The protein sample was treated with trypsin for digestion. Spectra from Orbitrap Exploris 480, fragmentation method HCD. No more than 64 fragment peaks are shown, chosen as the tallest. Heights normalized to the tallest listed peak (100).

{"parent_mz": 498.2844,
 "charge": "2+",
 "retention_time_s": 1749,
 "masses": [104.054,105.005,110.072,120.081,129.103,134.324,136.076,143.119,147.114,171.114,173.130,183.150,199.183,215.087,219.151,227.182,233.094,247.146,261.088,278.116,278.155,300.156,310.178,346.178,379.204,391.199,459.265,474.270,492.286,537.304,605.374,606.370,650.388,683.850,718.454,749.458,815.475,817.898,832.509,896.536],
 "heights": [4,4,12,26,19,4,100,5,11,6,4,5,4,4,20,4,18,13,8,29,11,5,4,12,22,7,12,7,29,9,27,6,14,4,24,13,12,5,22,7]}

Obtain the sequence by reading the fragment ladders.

The precursor appears at m/z 498.2844 with charge 2+; its neutral mass is 994.554 Da.

The y-ion series, read from the C-terminus, with a start of 19.018 (water plus a proton):
y1 147.114: +128.096 = K
y2 278.155: +131.041 = M
y3 379.204: +101.049 = T
y4 492.286: +113.082 = L/I
y5 605.374: +113.088 = L/I
y6 718.454: +113.080 = L/I
y7 832.509: +114.055 = N
Delta (MH+ - last y): 163.05 = Y

With a proton (1.007) as the starting point, the b ladder from the N-terminus reads:
b2 278.116: +277.109 = possibly N + Y
b3 391.199: +113.083 = L/I

Match = YNLLLTMK, mass (calc.) = 994.552 Da. The masses do not tell L from I, so that choice is not read from the ladders.

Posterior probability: 99%
Peak assignments:
147.114,y1
278.155,y2
379.204,y3
492.286,y4
605.374,y5
718.454,y6
832.509,y7
278.116,b2
391.199,b3
129.103,y1-18
815.475,y7-17
261.088,b2-17
459.265,internal LLTM
104.054,imm. M
136.076,imm. Y